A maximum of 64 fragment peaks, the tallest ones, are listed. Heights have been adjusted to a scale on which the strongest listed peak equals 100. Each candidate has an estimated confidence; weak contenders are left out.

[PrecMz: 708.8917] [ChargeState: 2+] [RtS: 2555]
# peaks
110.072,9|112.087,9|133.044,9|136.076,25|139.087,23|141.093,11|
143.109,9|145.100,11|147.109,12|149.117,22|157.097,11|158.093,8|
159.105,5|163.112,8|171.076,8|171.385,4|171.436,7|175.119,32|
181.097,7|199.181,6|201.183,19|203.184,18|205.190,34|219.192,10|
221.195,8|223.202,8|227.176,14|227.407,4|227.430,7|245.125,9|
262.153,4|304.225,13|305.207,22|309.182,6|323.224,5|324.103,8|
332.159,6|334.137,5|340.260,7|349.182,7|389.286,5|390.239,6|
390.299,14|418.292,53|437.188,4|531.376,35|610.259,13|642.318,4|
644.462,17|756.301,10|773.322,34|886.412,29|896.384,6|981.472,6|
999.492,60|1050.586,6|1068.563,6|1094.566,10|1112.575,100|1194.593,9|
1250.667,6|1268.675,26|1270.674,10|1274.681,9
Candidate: (itraq8)-LLIYC(cam)TSSR, 99%
Modifications: an iTRAQ 8-plex tag on the N-terminus and carbamidomethylation on C5; Molecular formula: C55[13C]7H105N16[15N]O18S; Theoretical neutral mass: 1415.7749 Da; Share of listed intensity explained: 43%; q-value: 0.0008; Source protein: Ig-like domain-containing protein (A0A452E4Q7); Order taken from the database: C5-T6
Annotation: 175.119 y1 | 262.153 y2 | 349.182 y3 | 610.259 y5 | 773.322 y6 | 886.412 y7 | 999.492 y8 | 418.292 b1 | 531.376 b2 | 644.462 b3 | 158.093 y1-NH3 | 245.125 y2-NH3 | 332.159 y3-NH3 | 756.301 y6-NH3 | 981.472 y8-H2O | 1050.586 b6-H2O | 390.299 a1 | 390.239 internal LIY | 437.188 internal IYC(cam) | 112.087 imm(R-NH3) | 133.044 imm(C(cam)) | 136.076 imm(Y)

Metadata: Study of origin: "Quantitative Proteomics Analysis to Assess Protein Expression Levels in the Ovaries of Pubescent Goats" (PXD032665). This one is from Capra hircus. The proteins underwent trypsin digestion. Run on Q Exactive HF.